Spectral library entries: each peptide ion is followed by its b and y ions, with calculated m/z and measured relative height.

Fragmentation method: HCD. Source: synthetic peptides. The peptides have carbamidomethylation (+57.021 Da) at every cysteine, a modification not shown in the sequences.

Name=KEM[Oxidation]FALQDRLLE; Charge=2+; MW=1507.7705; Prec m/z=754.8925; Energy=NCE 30
| mz | Intensity | ion |
| --- | --- | --- |
| 148.0604 | 300 | y1 |
| 258.1448 | 200 | b2 |
| 261.1445 | 200 | y2 |
| 405.1802 | 200 | b3 |
| 530.3297 | 500 | y4 |
| 568.2819 | 300 | b9++ |
| 623.2858 | 200 | b5 |
| 624.8239 | 500 | b10++ |
| 645.3566 | 400 | y5 |
| 681.3659 | 1000 | b11++ |
| 736.3698 | 200 | b6 |
| 773.4152 | 700 | y6 |
| 886.4993 | 800 | y7 |
| 957.5364 | 900 | y8 |
| 979.4553 | 100 | b8 |
| 1104.6047 | 800 | y9 |
| 1251.6401 | 500 | y10 |
| 1380.6827 | 400 | y11 |

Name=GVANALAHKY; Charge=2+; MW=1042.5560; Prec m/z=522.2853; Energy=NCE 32
| mz | Intensity | ion |
| --- | --- | --- |
| 157.0972 | 1000 | b2 |
| 182.0812 | 300 | y1 |
| 228.1343 | 310 | b3 |
| 310.1761 | 480 | y2 |
| 316.1818 | 10 | y5++ |
| 342.1772 | 80 | b4 |
| 351.7003 | 50 | y6++ |
| 408.7218 | 260 | y7++ |
| 413.2143 | 120 | b5 |
| 431.7483 | 20 | b9++ |
| 444.2403 | 790 | y8++ |
| 447.2350 | 490 | y3 |
| 493.7745 | 110 | y9++ |
| 518.2722 | 460 | y4 |
| 526.2984 | 30 | b6 |
| 597.3355 | 30 | b7 |
| 631.3562 | 430 | y5 |
| 702.3933 | 450 | y6 |
| 734.3944 | 90 | b8 |
| 816.4363 | 460 | y7 |
| 862.4894 | 30 | b9 |
| 887.4734 | 850 | y8 |

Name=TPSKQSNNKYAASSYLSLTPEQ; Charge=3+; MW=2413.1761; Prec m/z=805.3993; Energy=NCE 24
| mz | Intensity | ion |
| --- | --- | --- |
| 147.0764 | 170 | y1 |
| 199.1077 | 60 | b2 |
| 276.1190 | 40 | y2 |
| 373.1718 | 1000 | y3 |
| 414.2347 | 20 | b4 |
| 474.2195 | 120 | y4 |
| 542.2933 | 10 | b5 |
| 574.7884 | 10 | b10++ |
| 610.3069 | 10 | b11++ |
| 645.8255 | 30 | b12++ |
| 674.3356 | 20 | y6 |
| 689.3415 | 20 | b13++ |
| 732.8575 | 20 | b14++ |
| 814.3892 | 50 | b15++ |
| 857.4112 | 20 | b8 |
| 870.9312 | 120 | b16++ |
| 914.4472 | 100 | b17++ |
| 970.9893 | 220 | b18++ |
| 985.5061 | 20 | b9 |
| 1021.5131 | 820 | b19++ |
| 1070.0394 | 10 | b20++ |
| 1134.5608 | 80 | b21++ |

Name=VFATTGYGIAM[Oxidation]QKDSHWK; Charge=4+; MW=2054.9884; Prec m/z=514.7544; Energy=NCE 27
| mz | Intensity | ion |
| --- | --- | --- |
| 147.1128 | 80 | y1 |
| 247.1441 | 90 | b2 |
| 318.1812 | 30 | b3 |
| 333.1921 | 50 | y2 |
| 382.8502 | 10 | y9+++ |
| 419.2289 | 20 | b4 |
| 420.5449 | 40 | y10+++ |
| 439.5520 | 80 | y11+++ |
| 464.7354 | 20 | y7++ |
| 470.2510 | 10 | y3 |
| 493.9065 | 110 | y12+++ |
| 538.2531 | 80 | y8++ |
| 546.5962 | 30 | y14+++ |
| 557.2831 | 30 | y4 |
| 573.7717 | 500 | y9++ |
| 577.2980 | 110 | b6 |
| 603.9578 | 20 | y16+++ |
| 630.3137 | 140 | y10++ |
| 652.9806 | 20 | y17+++ |
| 658.8244 | 1000 | y11++ |
| 672.3100 | 30 | y5 |
| 740.3614 | 160 | b7 |
| 768.8668 | 210 | y13++ |
| 797.3828 | 20 | b8 |
| 819.3907 | 170 | y14++ |
| 869.9145 | 70 | y15++ |
| 905.4330 | 20 | y16++ |

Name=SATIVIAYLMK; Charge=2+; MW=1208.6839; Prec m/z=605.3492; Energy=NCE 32
| mz | Intensity | ion |
| --- | --- | --- |
| 147.1128 | 170 | y1 |
| 159.0764 | 240 | b2 |
| 260.1241 | 340 | b3 |
| 278.1533 | 170 | y2 |
| 373.2082 | 120 | b4 |
| 391.2374 | 150 | y3 |
| 472.2766 | 40 | b5 |
| 554.3007 | 200 | y4 |
| 625.3378 | 320 | y5 |
| 738.4219 | 640 | y6 |
| 837.4903 | 1000 | y7 |
| 950.5743 | 220 | y8 |
| 1051.6221 | 160 | y9 |